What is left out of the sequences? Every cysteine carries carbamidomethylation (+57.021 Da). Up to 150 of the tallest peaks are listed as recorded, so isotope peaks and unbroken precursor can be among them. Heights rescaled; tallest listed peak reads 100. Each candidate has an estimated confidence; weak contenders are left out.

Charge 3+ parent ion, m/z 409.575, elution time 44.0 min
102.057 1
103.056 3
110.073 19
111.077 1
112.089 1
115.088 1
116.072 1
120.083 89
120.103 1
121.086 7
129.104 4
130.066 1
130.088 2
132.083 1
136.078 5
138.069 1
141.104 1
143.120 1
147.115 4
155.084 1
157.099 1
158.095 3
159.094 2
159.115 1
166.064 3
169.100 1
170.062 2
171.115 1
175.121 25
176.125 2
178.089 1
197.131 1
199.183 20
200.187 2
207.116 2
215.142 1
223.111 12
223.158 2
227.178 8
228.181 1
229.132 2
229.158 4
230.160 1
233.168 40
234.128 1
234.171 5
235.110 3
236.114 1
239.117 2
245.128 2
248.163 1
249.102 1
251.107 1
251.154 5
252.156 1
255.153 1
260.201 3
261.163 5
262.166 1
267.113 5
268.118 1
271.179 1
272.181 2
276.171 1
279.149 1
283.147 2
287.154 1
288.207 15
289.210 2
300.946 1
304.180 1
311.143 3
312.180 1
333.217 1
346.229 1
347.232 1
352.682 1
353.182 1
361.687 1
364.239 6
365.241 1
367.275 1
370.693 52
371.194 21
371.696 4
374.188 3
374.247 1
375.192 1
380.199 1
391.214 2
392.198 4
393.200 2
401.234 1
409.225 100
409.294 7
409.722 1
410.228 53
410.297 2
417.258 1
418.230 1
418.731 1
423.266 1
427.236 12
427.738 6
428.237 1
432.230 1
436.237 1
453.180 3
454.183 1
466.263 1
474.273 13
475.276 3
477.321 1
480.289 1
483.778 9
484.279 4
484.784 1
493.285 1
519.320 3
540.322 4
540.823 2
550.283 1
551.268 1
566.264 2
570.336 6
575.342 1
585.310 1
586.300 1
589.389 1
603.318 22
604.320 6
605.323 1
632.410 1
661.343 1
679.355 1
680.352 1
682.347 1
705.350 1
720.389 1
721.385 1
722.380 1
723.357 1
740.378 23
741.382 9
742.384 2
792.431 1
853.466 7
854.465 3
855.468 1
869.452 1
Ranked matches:
#1 FIIIHEGEIR: 0.99
Modified residues: none | Elemental formula: C57H91N15O15 | Bonds covered: 8 of 9 | Order not fixed by the main ion series: G7-E8
Interpreted peaks:
m/z 102.057: imm. E
m/z 110.073: imm. H
m/z 111.077: imm. H iso1
m/z 112.089: imm. R-NH3
m/z 120.083: imm. F
m/z 121.086: imm. F iso1
m/z 158.095: y(1)-NH3
m/z 175.121: y(1)
m/z 176.125: y(1) iso1
m/z 199.183: II-CO internal
m/z 200.187: II-CO internal iso1
m/z 223.158: IH-CO internal
m/z 227.178: II internal
m/z 228.181: II internal iso1
m/z 233.168: a(2)
m/z 234.171: a(2) iso1
m/z 239.117: HE-CO internal
m/z 249.102: HE-H2O internal
m/z 251.154: IH internal
m/z 252.156: IH internal iso1
m/z 261.163: b(2)
m/z 262.166: b(2) iso1
m/z 267.113: HE internal
m/z 268.118: HE internal iso1
m/z 271.179: y(2)-NH3
m/z 288.207: y(2)
m/z 289.210: y(2) iso1
m/z 361.687: y(6)-H2O++
m/z 364.239: IIH internal
m/z 365.241: IIH internal iso1
m/z 370.693: y(6)++
m/z 371.194: y(6)++ iso1
m/z 371.696: y(6)++ iso2
m/z 374.247: b(3)
m/z 380.199: IHE internal
m/z 418.230: y(7)-H2O++
m/z 418.731: y(7)-H2O++ iso1
m/z 427.236: y(7)++
m/z 427.738: y(7)++ iso1
m/z 428.237: y(7)++ iso2
m/z 453.180: HEGE internal
m/z 454.183: HEGE internal iso1
m/z 474.273: y(4)
m/z 475.276: y(4) iso1
m/z 477.321: IIIH internal
m/z 483.778: y(8)++
m/z 484.279: y(8)++ iso1
m/z 484.784: y(8)++ iso2
m/z 493.285: IIHE internal
m/z 540.322: y(9)++
m/z 540.823: y(9)++ iso1
m/z 585.310: y(5)-H2O
m/z 603.318: y(5)
m/z 604.320: y(5) iso1
m/z 605.323: y(5) iso2
m/z 723.357: y(6)-NH3
m/z 740.378: y(6)
m/z 741.382: y(6) iso1
m/z 742.384: y(6) iso2
m/z 853.466: y(7)
m/z 854.465: y(7) iso1
m/z 855.468: y(7) iso2

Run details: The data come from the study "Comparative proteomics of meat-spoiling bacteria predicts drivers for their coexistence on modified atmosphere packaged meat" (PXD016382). Recorded for this sample: material: bacterial cells; medium: meat simulation medium; time: exponential growth phase. Protein digestion was performed with trypsin. The measurements used Q Exactive HF-X as the mass spectrometer and HCD for fragmentation.